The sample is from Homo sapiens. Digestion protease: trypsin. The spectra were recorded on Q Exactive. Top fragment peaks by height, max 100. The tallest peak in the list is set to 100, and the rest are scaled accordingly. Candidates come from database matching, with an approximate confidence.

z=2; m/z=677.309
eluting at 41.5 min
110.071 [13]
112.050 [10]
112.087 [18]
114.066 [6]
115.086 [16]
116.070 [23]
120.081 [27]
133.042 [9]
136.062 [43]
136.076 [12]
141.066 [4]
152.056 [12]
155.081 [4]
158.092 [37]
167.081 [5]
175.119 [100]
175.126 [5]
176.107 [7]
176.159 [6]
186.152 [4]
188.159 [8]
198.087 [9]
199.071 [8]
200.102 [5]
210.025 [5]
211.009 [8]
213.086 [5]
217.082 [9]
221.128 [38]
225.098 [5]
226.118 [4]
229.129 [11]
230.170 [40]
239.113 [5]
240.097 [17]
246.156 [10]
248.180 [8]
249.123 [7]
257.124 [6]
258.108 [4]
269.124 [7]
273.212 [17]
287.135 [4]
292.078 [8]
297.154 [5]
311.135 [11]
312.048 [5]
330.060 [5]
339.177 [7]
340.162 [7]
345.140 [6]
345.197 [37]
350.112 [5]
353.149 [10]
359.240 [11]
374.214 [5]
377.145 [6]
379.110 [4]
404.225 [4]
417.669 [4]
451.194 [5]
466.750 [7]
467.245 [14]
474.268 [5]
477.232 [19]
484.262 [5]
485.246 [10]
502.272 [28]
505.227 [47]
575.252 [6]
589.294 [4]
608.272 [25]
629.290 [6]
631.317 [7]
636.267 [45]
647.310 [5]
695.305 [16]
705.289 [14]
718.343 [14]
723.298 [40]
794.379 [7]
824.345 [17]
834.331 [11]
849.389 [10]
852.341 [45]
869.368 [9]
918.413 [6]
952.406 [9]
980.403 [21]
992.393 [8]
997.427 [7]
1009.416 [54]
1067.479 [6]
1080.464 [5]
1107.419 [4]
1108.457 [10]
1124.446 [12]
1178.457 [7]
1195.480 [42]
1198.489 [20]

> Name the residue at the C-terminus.
The residue is arginine (R).

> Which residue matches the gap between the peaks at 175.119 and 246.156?
Between the peaks lies a gap of 71.037, matching alanine (A), for which the residue mass is 71.037.

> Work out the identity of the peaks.
175.119: y1 +R
246.156: y2 +A
374.214: y3 +Q
502.272: y4 +Q
631.317: y5 +E
718.343: y6 +S
849.389: y7 +M
1009.416: y8 +C[Carbamidomethyl]
345.197: b1 +[TMT6plex]-D
505.227: b2 +C[Carbamidomethyl]
636.267: b3 +M
723.298: b4 +S
852.341: b5 +E
980.403: b6 +Q
1108.457: b7 +Q
158.092: y1-NH3
229.129: y2-NH3
484.262: y4-H2O
485.246: y4-NH3
992.393: y8-NH3
705.289: b4-H2O
834.331: b5-H2O
477.232: a2
608.272: a3
695.305: a4
824.345: a5
952.406: a6
1080.464: a7
199.071: internal SE-H2O
200.102: internal QA
217.082: internal SE
240.097: internal EQ-H2O
257.124: internal QQ
258.108: internal EQ
292.078: internal C[Carbamidomethyl]M
345.140: internal SEQ
379.110: internal C[Carbamidomethyl]MS
112.087: Imm-R-NH3
133.042: Imm-C(cam)
230.170: cleaved tag

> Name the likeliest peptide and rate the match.
* [TMT6plex]-DC[Carbamidomethyl]MSEQQAR | 99%

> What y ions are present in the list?
y1, y2, y3, y4, y5, y6, y7 and y8.